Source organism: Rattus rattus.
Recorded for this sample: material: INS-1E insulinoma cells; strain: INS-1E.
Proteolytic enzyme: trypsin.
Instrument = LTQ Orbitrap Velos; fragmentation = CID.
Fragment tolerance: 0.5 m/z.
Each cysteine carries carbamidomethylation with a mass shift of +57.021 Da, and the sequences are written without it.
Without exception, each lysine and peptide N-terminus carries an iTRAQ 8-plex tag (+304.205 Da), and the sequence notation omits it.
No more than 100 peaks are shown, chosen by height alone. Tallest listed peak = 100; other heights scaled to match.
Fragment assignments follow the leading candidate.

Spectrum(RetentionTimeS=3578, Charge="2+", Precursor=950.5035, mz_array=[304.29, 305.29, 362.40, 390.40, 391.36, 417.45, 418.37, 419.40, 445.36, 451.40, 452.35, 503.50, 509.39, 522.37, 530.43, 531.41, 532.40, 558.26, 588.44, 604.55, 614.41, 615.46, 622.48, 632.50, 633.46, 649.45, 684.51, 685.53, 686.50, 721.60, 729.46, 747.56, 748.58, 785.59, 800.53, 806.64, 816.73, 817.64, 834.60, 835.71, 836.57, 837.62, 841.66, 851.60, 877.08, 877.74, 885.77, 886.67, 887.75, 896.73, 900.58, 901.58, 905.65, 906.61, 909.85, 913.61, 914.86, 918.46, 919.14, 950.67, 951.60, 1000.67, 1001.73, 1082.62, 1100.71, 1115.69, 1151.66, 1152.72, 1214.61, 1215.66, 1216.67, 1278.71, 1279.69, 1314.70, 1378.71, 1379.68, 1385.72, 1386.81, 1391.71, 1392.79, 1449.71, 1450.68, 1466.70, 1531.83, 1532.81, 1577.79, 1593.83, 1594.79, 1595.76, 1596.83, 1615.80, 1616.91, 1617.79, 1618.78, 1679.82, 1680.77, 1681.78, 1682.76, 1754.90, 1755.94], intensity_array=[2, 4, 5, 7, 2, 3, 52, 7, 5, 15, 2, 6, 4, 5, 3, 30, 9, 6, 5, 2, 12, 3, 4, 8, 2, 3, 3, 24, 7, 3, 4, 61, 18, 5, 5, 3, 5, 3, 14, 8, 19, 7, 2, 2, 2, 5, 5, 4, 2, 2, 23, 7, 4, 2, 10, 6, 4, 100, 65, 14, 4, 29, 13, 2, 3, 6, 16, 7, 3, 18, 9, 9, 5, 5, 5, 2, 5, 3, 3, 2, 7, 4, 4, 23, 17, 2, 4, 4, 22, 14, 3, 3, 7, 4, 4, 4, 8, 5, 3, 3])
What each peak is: y1 +K = 451.40, y2 +A = 522.37, y3 +Y = 685.53, y4 +D = 800.53, y5 +L = 913.61, y6 +S = 1000.67, y7 +D = 1115.69, y8 +Y = 1278.71, b1 +G = 362.40, b2 +M(ox) = 509.39, b3 +I = 622.48, b4 +Y = 785.59, b5 +D = 900.58, b7 +SL = 1100.71, b8 +D = 1215.66, b9 +Y = 1378.71, b10 +A = 1449.71, b3-H2O = 604.55, b7-H2O = 1082.62, y1 iso1 = 452.35, y3 iso1 = 686.50, b5 iso1 = 901.58, y6 iso1 = 1001.73, b8 iso1 = 1216.67, y8 iso1 = 1279.69, b9 iso1 = 1379.68, b10 iso1 = 1450.68
Ranking:
#1 GM(ox)IYDSLDYAK | 0.99
Elemental formula: C71[13C]14H134N18[15N]2O26S; Calculated monoisotopic mass: 1898.9909 Da; Intensity explained: 24%; Backbone bonds with an ion: 10 of 10; Specificity: one end was not made by the enzyme; Stretches of unproven order: none